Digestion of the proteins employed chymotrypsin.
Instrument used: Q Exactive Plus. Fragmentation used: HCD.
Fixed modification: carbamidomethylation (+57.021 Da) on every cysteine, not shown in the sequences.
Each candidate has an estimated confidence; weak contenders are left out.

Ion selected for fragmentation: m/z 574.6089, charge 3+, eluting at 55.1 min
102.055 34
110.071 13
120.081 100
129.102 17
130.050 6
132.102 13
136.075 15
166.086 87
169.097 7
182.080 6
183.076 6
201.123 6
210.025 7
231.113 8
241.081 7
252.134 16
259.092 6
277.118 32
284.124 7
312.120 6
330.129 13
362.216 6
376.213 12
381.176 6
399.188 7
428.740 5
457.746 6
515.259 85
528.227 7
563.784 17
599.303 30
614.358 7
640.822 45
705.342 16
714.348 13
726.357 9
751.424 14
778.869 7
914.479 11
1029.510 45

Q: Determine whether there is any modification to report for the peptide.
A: No reportable modification.

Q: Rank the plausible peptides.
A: AIRTTAHYDPATEEF (confidence 0.99)

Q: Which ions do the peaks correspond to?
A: 120.081 imm. F; 166.086 y1+; 515.259 b9++; 640.822 b12-H2O++; 1029.510 b9+; 102.055 imm. E; 277.118 y2-H2O+; 599.303 b11++; 563.784 b10++; 705.342 b13-H2O++; 136.075 imm. Y; 751.424 b7+; 714.348 b13++; 110.071 imm. H; 376.213 b7++; 914.479 b8+; 614.358 b6+; 169.097 internal-PA; 399.188 internal-PATE; 778.869 b14++; 284.124 internal-DPA; 241.081 internal-EE-H2O; 528.227 internal-PATEE; 457.746 b8++; 259.092 internal-EE

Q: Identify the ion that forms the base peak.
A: At m/z 120.081 the ion is imm. F, which denotes the immonium ion of phenylalanine.

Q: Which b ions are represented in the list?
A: b6, b7, b8, b9, b10, b11, b13 and b14.

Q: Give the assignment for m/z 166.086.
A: The peak at m/z 166.086 is the ion y1+, which here means the last residue (F), charge 1+.

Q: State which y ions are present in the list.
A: y1.